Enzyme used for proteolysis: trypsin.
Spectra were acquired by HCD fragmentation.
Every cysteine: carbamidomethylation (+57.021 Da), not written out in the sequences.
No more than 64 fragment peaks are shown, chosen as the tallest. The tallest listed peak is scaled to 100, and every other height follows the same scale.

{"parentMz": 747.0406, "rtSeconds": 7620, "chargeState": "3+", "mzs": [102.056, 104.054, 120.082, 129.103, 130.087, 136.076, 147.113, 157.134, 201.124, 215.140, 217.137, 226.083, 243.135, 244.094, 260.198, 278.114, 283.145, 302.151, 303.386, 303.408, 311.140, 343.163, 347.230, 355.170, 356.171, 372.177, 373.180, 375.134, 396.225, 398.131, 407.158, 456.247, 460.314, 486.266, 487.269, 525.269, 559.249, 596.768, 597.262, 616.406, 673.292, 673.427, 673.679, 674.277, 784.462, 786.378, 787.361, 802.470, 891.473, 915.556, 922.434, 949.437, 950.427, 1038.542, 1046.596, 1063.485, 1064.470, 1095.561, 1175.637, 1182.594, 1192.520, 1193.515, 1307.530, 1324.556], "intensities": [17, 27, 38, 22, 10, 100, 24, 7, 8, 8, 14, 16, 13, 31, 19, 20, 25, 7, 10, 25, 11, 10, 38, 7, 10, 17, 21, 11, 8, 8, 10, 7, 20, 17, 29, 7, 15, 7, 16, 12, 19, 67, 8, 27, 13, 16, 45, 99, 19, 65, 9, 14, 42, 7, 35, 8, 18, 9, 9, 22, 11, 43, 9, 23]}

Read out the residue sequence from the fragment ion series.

The precursor at m/z 747.0406 with charge 3+ has a neutral mass of 2238.100 Da.

y series, reading in from the C-terminus, initial value water plus a proton (19.018):
y1 147.113: +128.095 = K
y2 260.198: +113.085 = L/I
y3 347.230: +87.032 = S
y4 460.314: +113.084 = L/I
y(n) 616.406: +156.092 = a gap that may be R, or G + V (this step gives no order)
y(n) 673.427: +57.021 = G
y(n) 802.470: +129.043 = E
y(n) 915.556: +113.086 = L/I
y(n) 1046.596: +131.040 = M
y(n) 1175.637: +129.041 = E
From the final y ion to the whole peptide (MH+): 1063.47 = an open gap

b ladder (N-terminus first), start = proton (1.007):
b(n) 559.249: +558.242 = an open gap
b(n) 674.277: +115.028 = D
b(n) 787.361: +113.084 = L/I
b(n) 950.427: +163.066 = Y
b(n) 1064.470: +114.043 = N
b(n) 1193.515: +129.045 = E
b(n) 1324.556: +131.041 = M

So far the sequence reads <558.242>DLYNEMLEG<156.092>LSLK, with masses in place of the unread parts. L is written for L/I.

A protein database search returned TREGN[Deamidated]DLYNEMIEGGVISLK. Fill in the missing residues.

558.242 Da is TREGN[Deamidated], whose residues add up to 558.240.
156.092 Da is GV, whose residues add up to 156.090.
Total: 2238.084 Da calculated, 2238.100 Da from the precursor.

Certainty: fairly confident, 95%
Explained peaks:
y(1)	147.113
y(2)	260.198
y(3)	347.230
y(4)	460.314
y(6)	616.406
y(7)	673.427
y(8)	802.470
y(9)	915.556
y(10)	1046.596
y(11)	1175.637
b(5)	559.249
b(6)	674.277
b(7)	787.361
b(8)	950.427
b(9)	1064.470
b(10)	1193.515
b(10)^2	597.262
b(11)	1324.556
y(1)-18	129.103
y(1)-17	130.087
y(8)-18	784.462
b(11)-17	1307.530
a(8)	922.434
int. IS	201.124
int. IE-28	215.140
int. NE-18	226.083
int. IE	243.135
int. NE	244.094
int. YN	278.114
int. EGGV	343.163
int. NEM	375.134
int. YNE	407.158
immonium E	102.056
immonium M	104.054
immonium Y	136.076